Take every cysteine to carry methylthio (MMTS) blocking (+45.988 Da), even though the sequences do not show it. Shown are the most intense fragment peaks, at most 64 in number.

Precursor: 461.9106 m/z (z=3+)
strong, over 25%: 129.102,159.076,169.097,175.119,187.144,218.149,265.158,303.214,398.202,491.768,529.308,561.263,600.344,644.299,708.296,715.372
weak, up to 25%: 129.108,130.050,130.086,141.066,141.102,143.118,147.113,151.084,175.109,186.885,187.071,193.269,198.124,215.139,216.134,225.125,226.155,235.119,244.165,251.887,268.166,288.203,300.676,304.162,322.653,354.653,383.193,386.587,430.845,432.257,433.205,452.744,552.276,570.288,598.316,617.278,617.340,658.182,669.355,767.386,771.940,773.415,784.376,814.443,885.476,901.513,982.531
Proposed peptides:
1. GESKPAVDAPEKR, probability 0.99
Modifications: none
Formula: C58H98N18O21
Intensity explained: 40%
Bond coverage: 10 of 12
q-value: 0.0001
Residues the ladder does not order: G1-E2, S3-K4
Marked peaks:
175.119 → y1
303.214 → y2
432.257 → y3
529.308 → y4
265.158 → y4++
600.344 → y5
300.676 → y5++
715.372 → y6
814.443 → y7
885.476 → y8
982.531 → y9
491.768 → y9++
187.071 → b2
570.288 → b6
669.355 → b7
784.376 → b8
552.276 → b6-H2O
159.076 → a2
268.166 → int(PAV)
383.193 → int(PAVD)

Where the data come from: Derived from Marchantia polymorpha. The peptides result from digestion with trypsin. Instrument: Orbitrap Exploris 480; fragmentation: HCD.